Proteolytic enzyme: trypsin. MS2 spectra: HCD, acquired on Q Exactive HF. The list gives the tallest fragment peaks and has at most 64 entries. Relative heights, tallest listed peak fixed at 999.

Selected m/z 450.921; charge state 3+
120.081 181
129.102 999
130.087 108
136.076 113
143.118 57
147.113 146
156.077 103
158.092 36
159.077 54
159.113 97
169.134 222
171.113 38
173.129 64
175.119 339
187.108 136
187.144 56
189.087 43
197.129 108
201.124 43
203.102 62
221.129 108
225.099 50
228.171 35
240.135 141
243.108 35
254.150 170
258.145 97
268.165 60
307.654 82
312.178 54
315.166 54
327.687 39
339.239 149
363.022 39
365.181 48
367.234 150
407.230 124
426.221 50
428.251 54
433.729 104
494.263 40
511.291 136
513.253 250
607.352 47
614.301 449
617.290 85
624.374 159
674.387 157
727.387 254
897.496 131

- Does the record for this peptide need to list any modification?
  No modification to report.

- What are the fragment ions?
  y1 (175.12), y2 (312.18), y3 (426.22), y4 (513.25), y5 (614.30), y5++ (307.65), y6 (727.39), y8 (897.50), b2 (258.15), b5 (511.29), b6 (624.37), y1-NH3 (158.09), b2-H2O (240.14), b5-NH3 (494.26), internal PVG (254.15), internal PVGI (367.23)

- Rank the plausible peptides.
  1. KEPVGILTSNHR (confidence 99%)

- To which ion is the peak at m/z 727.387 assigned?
  m/z 727.387 corresponds to y6, i.e. the last 6 residues (LTSNHR), charge 1+.

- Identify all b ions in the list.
  b2, b5 and b6.

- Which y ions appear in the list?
  y1, y2, y3, y4, y5, y6 and y8.